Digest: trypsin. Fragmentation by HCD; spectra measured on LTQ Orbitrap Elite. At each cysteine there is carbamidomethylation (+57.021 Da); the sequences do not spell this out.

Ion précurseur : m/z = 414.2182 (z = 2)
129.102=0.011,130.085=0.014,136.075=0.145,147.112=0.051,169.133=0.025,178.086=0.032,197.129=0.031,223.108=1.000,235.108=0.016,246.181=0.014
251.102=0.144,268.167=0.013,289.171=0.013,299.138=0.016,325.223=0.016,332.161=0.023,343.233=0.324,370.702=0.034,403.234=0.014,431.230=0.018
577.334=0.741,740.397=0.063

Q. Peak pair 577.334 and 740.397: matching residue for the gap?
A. The interval measures 163.063 and matches tyrosine (Y), residue mass 163.063.

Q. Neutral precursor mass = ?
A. A neutral mass of 826.422 Da follows from (m/z − 1.00728) × 2.

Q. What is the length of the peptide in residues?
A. The peptide has 7 residues.

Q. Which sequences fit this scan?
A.
#1 SYYAPVK	99%

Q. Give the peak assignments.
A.
* 223.108 = a2
* 577.334 = y5
* 343.233 = y3
* 136.075 = imm. Y
* 251.102 = b2
* 740.397 = y6
* 147.112 = y1
* 370.702 = y6^2
* 197.129 = int PV
* 169.133 = int PV-CO
* 332.161 = int YAP
* 431.230 = int YAPV
* 325.223 = y3-H2O
* 235.108 = int YA
* 246.181 = y2
* 130.085 = y1-NH3
* 289.171 = y5^2
* 268.167 = int APV
* 129.102 = y1-H2O